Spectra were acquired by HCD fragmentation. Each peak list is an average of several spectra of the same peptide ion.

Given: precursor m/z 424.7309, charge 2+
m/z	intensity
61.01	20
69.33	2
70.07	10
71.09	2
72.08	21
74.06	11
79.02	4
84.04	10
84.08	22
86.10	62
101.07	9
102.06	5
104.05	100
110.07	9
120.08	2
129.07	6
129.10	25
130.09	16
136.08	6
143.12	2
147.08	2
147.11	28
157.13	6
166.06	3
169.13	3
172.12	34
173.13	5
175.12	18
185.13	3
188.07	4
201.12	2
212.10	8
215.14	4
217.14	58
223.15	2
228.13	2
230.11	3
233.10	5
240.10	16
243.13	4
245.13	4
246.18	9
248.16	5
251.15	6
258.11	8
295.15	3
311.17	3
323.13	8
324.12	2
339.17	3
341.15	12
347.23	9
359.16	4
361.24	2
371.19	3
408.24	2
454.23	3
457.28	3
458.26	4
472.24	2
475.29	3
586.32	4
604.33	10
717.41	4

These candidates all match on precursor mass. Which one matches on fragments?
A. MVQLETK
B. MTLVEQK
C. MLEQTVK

C, sequence MLEQTVK.

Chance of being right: 99%
Ion assignments: [(72.08, "Imm-V"), (74.06, "Imm-T"), (84.04, "Imm-E-H2O"), (84.08, "Imm-K-NH3"), (86.10, "Imm-L/I"), (101.07, "Imm-Q"), (102.06, "Imm-E"), (104.05, "Imm-M"), (129.10, "y1-H2O"), (130.09, "y1-NH3"), (147.11, "y1"), (173.13, "internal-TV-CO"), (201.12, "internal-TV"), (212.10, "internal-QT-H2O"), (215.14, "internal-LE-CO"), (217.14, "a2"), (230.11, "internal-QT"), (240.10, "internal-EQ-H2O"), (243.13, "internal-LE"), (245.13, "b2"), (246.18, "y2"), (258.11, "internal-EQ"), (341.15, "internal-EQT-H2O"), (347.23, "y3"), (359.16, "internal-EQT"), (371.19, "internal-LEQ"), (457.28, "y4-H2O"), (458.26, "y4-NH3"), (472.24, "internal-LEQT"), (475.29, "y4"), (586.32, "y5-H2O"), (604.33, "y5"), (717.41, "y6")]